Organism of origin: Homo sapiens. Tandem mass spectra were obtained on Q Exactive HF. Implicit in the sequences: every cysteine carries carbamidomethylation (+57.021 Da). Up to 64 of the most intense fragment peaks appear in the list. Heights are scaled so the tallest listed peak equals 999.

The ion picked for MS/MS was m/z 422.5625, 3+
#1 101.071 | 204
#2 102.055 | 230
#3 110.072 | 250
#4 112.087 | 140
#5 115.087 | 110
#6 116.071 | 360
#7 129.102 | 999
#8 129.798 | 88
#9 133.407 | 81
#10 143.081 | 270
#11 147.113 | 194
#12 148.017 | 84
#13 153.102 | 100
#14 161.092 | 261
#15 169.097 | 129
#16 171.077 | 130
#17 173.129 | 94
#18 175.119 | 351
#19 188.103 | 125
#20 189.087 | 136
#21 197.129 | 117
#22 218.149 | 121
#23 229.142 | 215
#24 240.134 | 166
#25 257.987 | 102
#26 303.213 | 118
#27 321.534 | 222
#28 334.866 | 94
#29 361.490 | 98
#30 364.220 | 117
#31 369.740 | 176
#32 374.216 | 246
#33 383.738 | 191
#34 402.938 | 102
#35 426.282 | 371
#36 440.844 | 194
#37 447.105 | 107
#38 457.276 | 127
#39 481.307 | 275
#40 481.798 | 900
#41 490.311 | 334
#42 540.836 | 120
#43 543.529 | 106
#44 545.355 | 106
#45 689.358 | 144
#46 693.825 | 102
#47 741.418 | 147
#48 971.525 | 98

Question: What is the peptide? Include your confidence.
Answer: STQIS(+79.97)LKRPR (99%)

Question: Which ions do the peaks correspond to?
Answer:
101.071	imm Q
112.087	imm R-NH3
161.092	a2
171.077	b2-H2O
175.119	y1
189.087	b2
369.740	y6-H3PO4++
426.282	y7-H3PO4++
490.311	y8-H3PO4++
540.836	y9-H3PO4++